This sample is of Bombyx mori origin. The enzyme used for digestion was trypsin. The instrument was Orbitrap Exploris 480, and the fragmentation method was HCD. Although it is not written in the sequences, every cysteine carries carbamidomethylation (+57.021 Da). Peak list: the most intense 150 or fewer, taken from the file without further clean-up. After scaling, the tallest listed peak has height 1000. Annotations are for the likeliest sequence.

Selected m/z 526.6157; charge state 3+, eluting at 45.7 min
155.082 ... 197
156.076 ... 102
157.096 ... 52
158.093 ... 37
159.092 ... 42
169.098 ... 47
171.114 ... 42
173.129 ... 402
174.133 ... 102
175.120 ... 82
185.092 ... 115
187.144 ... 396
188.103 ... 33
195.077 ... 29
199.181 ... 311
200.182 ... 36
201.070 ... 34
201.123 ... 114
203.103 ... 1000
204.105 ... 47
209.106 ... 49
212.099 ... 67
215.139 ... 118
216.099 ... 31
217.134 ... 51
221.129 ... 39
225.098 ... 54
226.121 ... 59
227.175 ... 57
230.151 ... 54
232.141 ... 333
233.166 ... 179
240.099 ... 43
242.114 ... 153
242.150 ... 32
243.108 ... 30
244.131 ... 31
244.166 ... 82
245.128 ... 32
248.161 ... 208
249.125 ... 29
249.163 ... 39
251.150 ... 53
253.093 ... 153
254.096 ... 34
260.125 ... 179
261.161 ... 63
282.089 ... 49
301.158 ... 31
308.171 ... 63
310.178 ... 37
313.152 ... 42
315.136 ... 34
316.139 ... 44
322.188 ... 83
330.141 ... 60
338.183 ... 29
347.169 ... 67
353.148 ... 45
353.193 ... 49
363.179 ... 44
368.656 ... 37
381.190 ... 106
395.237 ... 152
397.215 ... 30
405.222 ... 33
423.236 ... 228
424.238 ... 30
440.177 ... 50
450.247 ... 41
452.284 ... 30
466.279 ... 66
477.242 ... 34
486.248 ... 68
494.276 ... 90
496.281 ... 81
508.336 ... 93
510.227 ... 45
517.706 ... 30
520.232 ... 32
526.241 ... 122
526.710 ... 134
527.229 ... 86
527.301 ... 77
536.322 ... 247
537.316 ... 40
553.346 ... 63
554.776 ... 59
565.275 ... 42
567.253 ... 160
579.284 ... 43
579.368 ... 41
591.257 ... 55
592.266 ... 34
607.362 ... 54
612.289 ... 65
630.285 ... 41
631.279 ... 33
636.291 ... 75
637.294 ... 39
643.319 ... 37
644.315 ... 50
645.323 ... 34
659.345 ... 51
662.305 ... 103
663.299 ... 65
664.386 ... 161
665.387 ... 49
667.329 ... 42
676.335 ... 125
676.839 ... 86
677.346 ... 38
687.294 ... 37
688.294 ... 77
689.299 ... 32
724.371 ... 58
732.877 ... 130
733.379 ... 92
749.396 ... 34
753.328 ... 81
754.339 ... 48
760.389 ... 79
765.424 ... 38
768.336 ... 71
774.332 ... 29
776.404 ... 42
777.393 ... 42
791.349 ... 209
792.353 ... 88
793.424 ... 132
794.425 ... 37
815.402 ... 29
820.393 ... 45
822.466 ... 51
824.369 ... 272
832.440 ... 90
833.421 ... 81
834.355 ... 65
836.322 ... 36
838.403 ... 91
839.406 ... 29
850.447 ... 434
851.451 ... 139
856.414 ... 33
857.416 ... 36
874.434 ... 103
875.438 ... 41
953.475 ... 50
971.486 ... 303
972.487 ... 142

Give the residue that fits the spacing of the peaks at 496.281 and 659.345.
The step is 163.064; tyrosine (Y) has residue mass 163.063 and matches it.

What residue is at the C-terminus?
Lysine, symbol K.

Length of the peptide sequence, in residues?
13 residues in total.

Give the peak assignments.
a2: 199.181
a2 isotope: 200.182
b2: 227.175
y2-H2O: 230.151
y2: 248.161
y2 isotope: 249.163
y3: 395.237
b4-H2O: 452.284
y8-H2O^2+: 477.242
y8^2+: 486.248
y4: 496.281
y9^2+: 554.776
b5: 607.362
y10^2+: 612.289
y5: 659.345
y11-H2O^2+: 667.329
y11^2+: 676.335
y11^2+ isotope: 676.839
y11^2+ 2nd isotope: 677.346
y12-NH3^2+: 724.371
y12^2+: 732.877
y12^2+ isotope: 733.379
y6: 760.389
y7-H2O: 856.414
y7-NH3: 857.416
y7: 874.434
y7 isotope: 875.438
y8-H2O: 953.475
y8: 971.486
y8 isotope: 972.487

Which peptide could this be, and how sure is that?
ILKDHPNTYTFTK (99%)

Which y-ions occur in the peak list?
y2, y3, y4, y5, y6, y7, y8, y9, y10, y11 and y12.

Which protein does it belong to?
Fatty acyl-CoA reductase (A0A8R2AKD1), residues 200 to 212.

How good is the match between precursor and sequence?
Compared with the calculated m/z (526.6156), the error amounts to +0.2 ppm.

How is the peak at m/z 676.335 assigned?
The signal at m/z 676.335 is annotated y11^2+: the last 11 residues (KDHPNTYTFTK), charge 2+.